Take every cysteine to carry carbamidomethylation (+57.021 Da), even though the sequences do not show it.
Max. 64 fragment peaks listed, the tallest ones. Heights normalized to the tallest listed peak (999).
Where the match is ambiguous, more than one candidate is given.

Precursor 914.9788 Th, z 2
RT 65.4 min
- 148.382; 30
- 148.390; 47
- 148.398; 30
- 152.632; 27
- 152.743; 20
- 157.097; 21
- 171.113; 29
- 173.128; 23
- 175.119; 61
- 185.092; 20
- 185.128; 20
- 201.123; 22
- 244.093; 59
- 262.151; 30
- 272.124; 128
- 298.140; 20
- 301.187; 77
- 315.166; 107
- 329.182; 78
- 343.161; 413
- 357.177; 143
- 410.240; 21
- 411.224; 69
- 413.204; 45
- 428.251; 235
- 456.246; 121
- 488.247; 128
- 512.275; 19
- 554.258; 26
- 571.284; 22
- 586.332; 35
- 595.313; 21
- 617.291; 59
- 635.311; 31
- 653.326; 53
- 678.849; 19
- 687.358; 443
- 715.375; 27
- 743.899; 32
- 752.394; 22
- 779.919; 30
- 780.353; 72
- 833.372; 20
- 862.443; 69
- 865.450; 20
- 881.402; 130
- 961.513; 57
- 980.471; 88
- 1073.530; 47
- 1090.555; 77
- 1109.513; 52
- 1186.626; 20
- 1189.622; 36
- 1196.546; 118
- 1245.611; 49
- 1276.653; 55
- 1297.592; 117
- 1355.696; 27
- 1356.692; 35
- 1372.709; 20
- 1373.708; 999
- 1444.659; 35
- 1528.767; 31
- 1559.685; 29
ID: VGDAIPSVEVFEREPGK - 99%
Calculated mass: 1827.9367 Da
Precursor mass error: +3.5 ppm
Cleavages seen: 13 of 16
From protein: Peroxiredoxin-5 (Prdx5, G3I887)
Residues: 57-73
Species: Cricetulus griseus
Precursor neutral mass: 1827.943 Da
Residues whose order the peaks leave open: R13-E14, P15-K17
Annotation: y3 301.187, y5 586.332, y6 715.375, y7 862.443, y8 961.513, y9 1090.555, y10 1189.622, y10++ 595.313, y11 1276.653, y12 1373.708, y12++ 687.358, y13++ 743.899, y16++ 865.450, b2 157.097, b3 272.124, b4 343.161, b5 456.246, b14 1528.767, y4-NH3 413.204, y9-NH3 1073.530, y12-H2O 1355.696, y12-NH3 1356.692, y12-NH3++ 678.849, a4 315.166, a5 428.251, internal PS 185.092, internal AI 185.128, internal GDA 244.093, internal GDAI 357.177, internal PSVEV 512.275
Looks chimeric with: AVTDFTSEVTYEPESR [z=2] - b2 171.113, y1 175.119, y2 262.151, y4 488.247, y5 617.291, y6 780.353, y7 881.402, y8 980.471, y9 1109.513, y10 1196.546, y11 1297.592, y12 1444.659, y13 1559.685

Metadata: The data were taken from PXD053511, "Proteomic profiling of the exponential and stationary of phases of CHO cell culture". Source organism: Cricetulus griseus. Conditions of this sample: strain: CHO-K1GS (non-antibody producing); material: cell pellet; medium: CD FortiCHO with 4 mM L-glutamine; treatment: cycloheximide before harvest; dose: 100 µg/ml for 5 min; time: 96 h (exponential phase). The enzyme used for digestion was trypsin. The measurements used Orbitrap Eclipse as the mass spectrometer and HCD for fragmentation.